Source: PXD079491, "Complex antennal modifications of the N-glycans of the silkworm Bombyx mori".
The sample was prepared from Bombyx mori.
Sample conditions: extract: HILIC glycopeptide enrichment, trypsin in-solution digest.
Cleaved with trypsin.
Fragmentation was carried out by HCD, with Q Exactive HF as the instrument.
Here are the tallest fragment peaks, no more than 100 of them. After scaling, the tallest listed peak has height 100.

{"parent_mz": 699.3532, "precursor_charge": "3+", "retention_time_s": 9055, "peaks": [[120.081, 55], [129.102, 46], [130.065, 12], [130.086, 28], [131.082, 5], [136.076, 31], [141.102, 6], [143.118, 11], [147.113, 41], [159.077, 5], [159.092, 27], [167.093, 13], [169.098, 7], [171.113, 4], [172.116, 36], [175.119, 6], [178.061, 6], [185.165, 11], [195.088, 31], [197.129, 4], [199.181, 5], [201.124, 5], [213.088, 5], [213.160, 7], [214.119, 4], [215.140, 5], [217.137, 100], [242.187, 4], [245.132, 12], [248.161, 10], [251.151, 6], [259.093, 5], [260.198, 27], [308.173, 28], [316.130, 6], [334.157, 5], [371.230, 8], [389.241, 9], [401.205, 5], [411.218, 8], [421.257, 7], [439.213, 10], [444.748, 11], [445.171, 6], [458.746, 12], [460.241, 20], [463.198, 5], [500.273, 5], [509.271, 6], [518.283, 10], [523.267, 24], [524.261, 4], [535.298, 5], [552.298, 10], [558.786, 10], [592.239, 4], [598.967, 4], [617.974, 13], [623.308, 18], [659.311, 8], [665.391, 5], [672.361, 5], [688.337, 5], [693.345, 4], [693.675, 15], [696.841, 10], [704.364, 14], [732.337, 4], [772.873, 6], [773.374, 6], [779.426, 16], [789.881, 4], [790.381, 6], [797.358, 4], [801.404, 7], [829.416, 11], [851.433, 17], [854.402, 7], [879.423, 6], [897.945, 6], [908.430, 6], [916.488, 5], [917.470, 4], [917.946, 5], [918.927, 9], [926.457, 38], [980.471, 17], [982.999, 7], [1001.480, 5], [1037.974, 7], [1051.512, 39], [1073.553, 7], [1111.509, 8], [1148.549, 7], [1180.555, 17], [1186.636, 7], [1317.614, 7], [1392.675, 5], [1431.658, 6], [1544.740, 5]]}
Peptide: MIGHLINHEAEFWEELK
Reliability: 99%
Competing matches: none
Modifications: none
Formula: C96H142N24O27S
Intensity explained: 74%
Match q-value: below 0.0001
Identified fragments:
a2+	217.137
Imm-F	120.081
y1-H2O+	129.102
y1+	147.113
y8+	1051.512
y15++	926.457
int. GH	195.088
int. IGH	308.173
y1-NH3+	130.086
Imm-W	159.092
y2+	260.198
b9++	523.267
b11++	623.308
y9+	1180.555
y6+	851.433
y7+	980.471
b7+	779.426
precursor-NH3+++	693.675
y5+	704.364
int. GH-CO	167.093
y15+++	617.974
b2+	245.132
b8++	458.746
y13++	829.416
int. IG-CO	143.118
y4+	518.283
b5+	552.298
b4+	439.213
b10++	558.786
b12++	696.841
y3+	389.241
b15++	918.927
y3-H2O+	371.230
y10++	659.311
a4+	411.218
int. IGHL	421.257
y16++	982.999
y10+	1317.614
b14++	854.402
int. WE	316.130
y12++ 13C	773.374
int. WEE	445.171
b13++ 13C	790.381
y11+	1431.658
y12++	772.873
int. HL	251.151
y14++	897.945
int. EE	259.093
int. FW	334.157
y12+	1544.740
y15-NH3++	917.946
b12+	1392.675
b8+	916.488
int. EFW	463.198
y4-H2O+	500.273
int. IG	171.113
b13++	789.881
y14+++	598.967
precursor-H2O+++	693.345
y2-H2O+	242.187
int. EFWE	592.239